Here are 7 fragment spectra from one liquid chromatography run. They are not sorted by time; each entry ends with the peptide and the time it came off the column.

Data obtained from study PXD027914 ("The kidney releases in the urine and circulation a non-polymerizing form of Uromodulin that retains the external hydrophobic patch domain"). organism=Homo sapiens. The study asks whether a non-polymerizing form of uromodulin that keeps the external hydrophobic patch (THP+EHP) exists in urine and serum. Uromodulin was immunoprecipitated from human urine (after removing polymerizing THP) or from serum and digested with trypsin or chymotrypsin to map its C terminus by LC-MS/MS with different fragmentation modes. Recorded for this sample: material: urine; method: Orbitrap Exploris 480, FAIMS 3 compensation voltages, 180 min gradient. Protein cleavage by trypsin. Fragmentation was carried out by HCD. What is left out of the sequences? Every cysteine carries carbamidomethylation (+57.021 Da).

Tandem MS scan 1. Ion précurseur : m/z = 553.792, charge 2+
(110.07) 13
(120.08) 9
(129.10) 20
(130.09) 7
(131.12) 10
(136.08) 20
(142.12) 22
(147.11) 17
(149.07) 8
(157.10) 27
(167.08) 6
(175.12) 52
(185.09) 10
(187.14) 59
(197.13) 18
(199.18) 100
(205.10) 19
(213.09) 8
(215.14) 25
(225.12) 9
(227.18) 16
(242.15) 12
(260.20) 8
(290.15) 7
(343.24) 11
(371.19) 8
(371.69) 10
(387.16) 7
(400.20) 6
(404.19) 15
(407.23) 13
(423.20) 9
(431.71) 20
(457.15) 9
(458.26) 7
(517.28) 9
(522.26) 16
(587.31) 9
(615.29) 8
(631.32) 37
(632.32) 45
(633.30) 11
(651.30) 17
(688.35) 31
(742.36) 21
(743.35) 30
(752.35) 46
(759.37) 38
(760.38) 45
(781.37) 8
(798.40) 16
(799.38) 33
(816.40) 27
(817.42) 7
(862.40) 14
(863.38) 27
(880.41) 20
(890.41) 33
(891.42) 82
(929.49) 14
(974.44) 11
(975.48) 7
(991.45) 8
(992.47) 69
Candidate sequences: {"ILQTEDM(+15.99)LK": 0.99}
Ions assigned:
129.10  y1-H2O
130.09  y1-NH3
147.11  y1
199.18  a2
227.18  b2
260.20  y2
343.24  y3-CH4SO
407.23  y3
431.71  y7-H2O²⁺
458.26  y4-CH4SO
522.26  y4
651.30  y5
688.35  y6-CH4SO
752.35  y6
862.40  y7-H2O
863.38  y7-NH3
880.41  y7
975.48  y8-H2O
RT: 29.1 min

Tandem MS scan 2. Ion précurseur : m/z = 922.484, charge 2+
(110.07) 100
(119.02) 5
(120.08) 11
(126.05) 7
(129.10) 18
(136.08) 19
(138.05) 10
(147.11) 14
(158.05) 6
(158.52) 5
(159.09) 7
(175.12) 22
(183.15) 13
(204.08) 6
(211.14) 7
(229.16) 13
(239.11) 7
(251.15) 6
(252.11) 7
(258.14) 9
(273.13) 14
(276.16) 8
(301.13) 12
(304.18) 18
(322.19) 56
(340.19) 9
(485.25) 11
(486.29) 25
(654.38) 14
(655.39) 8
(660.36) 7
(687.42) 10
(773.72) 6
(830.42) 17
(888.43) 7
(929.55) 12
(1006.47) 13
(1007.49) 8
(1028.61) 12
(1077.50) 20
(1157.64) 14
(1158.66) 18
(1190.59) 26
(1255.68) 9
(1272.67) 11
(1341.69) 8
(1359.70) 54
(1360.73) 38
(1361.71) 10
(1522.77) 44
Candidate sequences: {"ALHYSDEVEIIQGLTR": 0.99}
Ions assigned:
110.07  imm(H)
136.08  imm(Y)
175.12  y1
251.15  internal-LH
273.13  internal-HY-CO
301.13  internal-HY
304.18  b3-H2O
322.19  b3
485.25  b4
687.42  y6
830.42  y14²⁺
929.55  y8
1028.61  y9
1157.64  y10
1272.67  y11
1341.69  y12-H2O
1359.70  y12
1522.77  y13
RT: 89.9 min

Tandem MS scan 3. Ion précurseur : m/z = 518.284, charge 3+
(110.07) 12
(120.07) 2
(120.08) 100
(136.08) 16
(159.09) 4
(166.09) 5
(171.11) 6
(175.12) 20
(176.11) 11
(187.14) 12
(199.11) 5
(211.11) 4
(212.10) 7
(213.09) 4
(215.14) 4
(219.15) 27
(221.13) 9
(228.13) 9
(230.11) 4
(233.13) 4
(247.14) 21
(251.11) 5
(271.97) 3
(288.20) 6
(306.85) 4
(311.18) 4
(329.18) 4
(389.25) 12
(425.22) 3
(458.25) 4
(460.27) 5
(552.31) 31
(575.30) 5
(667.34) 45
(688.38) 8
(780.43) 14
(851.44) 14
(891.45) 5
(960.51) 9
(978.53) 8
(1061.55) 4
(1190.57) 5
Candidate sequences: {"VFVQTPTIN(+0.98)YTLR": 0.99}
Ions assigned:
120.08  imm(F)
136.08  imm(Y)
171.11  internal-TP-CO
175.12  y1
187.14  internal-TI-CO
199.11  internal-TP
212.10  internal-QT-H2O
215.14  internal-TI
219.15  a2
228.13  internal-VQ
230.11  internal-QT
247.14  b2
288.20  y2
329.18  internal-VQT
389.25  y3
552.31  y4
667.34  y5
780.43  y6
960.51  y8-H2O
978.53  y8
RT: 91.1 min

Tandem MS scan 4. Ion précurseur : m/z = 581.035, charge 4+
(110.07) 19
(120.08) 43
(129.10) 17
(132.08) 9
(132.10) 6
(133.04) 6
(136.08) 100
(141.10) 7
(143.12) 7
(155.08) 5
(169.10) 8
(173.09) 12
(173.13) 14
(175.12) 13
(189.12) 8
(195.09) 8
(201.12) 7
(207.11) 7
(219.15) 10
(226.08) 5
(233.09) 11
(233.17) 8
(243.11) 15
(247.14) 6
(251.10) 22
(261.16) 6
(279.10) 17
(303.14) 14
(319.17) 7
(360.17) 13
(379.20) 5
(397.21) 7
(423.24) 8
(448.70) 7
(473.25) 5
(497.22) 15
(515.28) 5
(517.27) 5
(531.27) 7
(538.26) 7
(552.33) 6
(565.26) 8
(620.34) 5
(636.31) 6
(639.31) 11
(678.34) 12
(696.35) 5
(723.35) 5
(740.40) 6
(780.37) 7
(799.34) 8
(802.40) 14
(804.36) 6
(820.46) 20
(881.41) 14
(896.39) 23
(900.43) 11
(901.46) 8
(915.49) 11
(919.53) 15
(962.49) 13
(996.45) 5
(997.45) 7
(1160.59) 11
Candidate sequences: {"FLYVHHTYVPAPPCTDFTR": 0.99}
Ions assigned:
110.07  imm(H)
120.08  imm(F)
133.04  imm(C(cam))
136.08  imm(Y)
175.12  y1
233.17  a2
261.16  b2
423.24  y3
448.70  y7²⁺
497.22  y8²⁺
531.27  b8²⁺
538.26  y4
639.31  y5
799.34  y6
896.39  y7
1160.59  b9
RT: 69.2 min

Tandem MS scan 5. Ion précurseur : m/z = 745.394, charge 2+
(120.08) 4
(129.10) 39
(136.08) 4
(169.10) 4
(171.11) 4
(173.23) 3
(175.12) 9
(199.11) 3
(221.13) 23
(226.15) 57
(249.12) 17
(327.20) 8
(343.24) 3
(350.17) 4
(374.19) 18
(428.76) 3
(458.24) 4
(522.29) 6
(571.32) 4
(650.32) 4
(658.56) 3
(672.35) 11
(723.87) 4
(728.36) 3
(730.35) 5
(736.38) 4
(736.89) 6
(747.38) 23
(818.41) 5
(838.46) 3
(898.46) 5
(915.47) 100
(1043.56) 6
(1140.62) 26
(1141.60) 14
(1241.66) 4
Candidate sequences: {"TFTPKPAPPSYQR": 0.99}
Ions assigned:
120.08  imm(F)
136.08  imm(Y)
169.10  internal-PA
175.12  y1
221.13  a2
226.15  internal-PK
249.12  b2
327.20  internal-TPK
350.17  b3
374.19  y6²⁺
458.24  y8²⁺
522.29  y9²⁺
650.32  y5
730.35  y6-NH3
736.38  precursor-H2O²⁺
736.89  precursor-NH3²⁺
747.38  y6
818.41  y7
898.46  y8-NH3
915.47  y8
1043.56  y9
1140.62  y10
1241.66  y11
RT: 28.9 min

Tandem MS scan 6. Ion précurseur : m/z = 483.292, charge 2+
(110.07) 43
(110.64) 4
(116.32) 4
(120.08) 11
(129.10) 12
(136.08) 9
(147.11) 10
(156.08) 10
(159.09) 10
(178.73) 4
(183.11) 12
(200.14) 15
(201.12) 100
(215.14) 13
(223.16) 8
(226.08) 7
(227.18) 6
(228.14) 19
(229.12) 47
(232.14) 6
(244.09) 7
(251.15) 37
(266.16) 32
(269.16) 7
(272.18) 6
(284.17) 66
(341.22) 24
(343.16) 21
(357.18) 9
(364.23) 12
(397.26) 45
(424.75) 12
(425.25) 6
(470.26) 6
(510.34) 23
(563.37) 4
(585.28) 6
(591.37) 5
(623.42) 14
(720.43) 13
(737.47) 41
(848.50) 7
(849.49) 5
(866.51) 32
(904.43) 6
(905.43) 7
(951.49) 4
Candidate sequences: {"VENLILHK": 0.99}
Ions assigned:
110.07  imm(H)
129.10  y1-H2O
147.11  y1
200.14  internal-NL-CO
201.12  a2
223.16  internal-LH-CO
226.08  internal-EN-H2O
227.18  internal-LI
228.14  internal-NL
229.12  b2
244.09  internal-EN
251.15  internal-LH
266.16  y2-H2O
284.17  y2
341.22  internal-NLI
343.16  b3
357.18  internal-ENL
364.23  internal-ILH
397.26  y3
424.75  y7-H2O²⁺
425.25  y7-NH3²⁺
470.26  internal-ENLI
510.34  y4
623.42  y5
737.47  y6
848.50  y7-H2O
849.49  y7-NH3
866.51  y7
RT: 72.4 min

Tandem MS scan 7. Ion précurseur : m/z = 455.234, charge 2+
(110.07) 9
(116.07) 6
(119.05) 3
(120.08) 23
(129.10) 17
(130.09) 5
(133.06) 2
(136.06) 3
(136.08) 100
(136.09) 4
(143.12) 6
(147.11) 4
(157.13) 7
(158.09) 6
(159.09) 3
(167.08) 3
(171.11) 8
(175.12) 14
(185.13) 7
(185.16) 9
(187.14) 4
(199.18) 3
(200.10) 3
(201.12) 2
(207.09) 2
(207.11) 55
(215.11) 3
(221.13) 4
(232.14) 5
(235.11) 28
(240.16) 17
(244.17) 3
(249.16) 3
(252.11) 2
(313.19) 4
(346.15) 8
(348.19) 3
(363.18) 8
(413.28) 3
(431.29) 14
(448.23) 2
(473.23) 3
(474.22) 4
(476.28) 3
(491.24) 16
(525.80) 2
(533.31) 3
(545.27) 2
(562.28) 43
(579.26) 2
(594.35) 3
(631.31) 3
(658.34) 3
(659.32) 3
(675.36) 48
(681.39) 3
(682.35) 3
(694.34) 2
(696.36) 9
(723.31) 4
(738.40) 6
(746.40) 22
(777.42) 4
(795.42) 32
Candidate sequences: {"YALAQMGR": 0.99}
Ions assigned:
136.08  imm(Y)
157.13  internal-AL-CO
158.09  y1-NH3
175.12  y1
185.13  internal-AL
200.10  internal-AQ
207.11  a2
215.11  y2-NH3
232.14  y2
235.11  b2
313.19  internal-LAQ
346.15  y3-NH3
348.19  b3
363.18  y3
473.23  y4-H2O
474.22  y4-NH3
491.24  y4
562.28  y5
675.36  y6
746.40  y7
RT: 31.7 min